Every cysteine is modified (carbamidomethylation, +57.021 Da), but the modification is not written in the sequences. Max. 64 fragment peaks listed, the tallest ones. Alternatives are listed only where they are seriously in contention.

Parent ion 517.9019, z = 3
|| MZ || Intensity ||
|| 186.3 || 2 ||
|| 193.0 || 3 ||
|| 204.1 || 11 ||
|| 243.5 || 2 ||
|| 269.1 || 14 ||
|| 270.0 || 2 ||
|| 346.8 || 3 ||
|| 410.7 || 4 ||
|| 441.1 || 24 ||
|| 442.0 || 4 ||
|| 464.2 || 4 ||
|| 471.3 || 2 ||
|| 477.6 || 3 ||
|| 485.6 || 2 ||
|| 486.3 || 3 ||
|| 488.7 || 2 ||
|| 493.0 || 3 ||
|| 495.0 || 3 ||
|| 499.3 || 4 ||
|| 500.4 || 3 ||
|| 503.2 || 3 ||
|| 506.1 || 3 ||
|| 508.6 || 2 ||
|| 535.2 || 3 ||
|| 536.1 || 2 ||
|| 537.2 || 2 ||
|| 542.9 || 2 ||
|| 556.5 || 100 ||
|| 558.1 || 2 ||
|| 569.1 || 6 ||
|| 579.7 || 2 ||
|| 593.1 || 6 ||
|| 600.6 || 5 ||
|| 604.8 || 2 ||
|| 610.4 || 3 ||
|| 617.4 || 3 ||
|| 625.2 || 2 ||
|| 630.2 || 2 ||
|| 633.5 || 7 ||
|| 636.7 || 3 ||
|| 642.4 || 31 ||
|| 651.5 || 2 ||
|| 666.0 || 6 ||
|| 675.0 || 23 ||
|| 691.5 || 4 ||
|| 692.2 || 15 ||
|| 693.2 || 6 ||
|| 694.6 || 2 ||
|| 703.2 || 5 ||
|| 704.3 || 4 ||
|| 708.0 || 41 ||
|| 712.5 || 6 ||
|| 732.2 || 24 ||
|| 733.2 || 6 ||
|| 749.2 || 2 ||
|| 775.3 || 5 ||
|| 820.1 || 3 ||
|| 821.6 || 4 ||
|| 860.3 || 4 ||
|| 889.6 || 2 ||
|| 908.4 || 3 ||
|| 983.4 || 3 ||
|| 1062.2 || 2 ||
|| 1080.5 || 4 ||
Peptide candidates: {"HMGDAGYKVEMEGK": 0.99}
Mods: none
Elemental formula: C65H102N18O22S2
Precursor mass error: -1.2 ppm
Matched intensity: 71%
Bond coverage: 10 of 13
Protein: Chaperone protein DnaK (dnaK, A0A2T5ILN3)
Taxon: Trichococcus patagoniensis
Precursor neutral mass: 1550.684 Da
Ions assigned:
204.1  y2
269.1  b2
410.7  y7++
441.1  b4
442.0  b4 13C
464.2  y4
556.5  y10++
569.1  b6
610.4  b11++
642.4  y12++
675.0  b12++
692.2  y6
693.2  y6 13C
703.2  b13++
708.0  y13++
732.2  b7
733.2  b7 13C
860.3  b8
983.4  y8

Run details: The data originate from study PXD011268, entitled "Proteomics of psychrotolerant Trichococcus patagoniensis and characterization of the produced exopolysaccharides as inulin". The sample was taken from Trichococcus patagoniensis. Sample conditions: strain: DSM 18806T; material: cells; treatment: growth at 30 °C; extract: French press lysate, in-gel tryptic digest; fraction: gel slice a. Protein digestion was performed with trypsin. Mass spectrometer LTQ Orbitrap, fragmentation CID. Fragment tolerance: 0.5 m/z.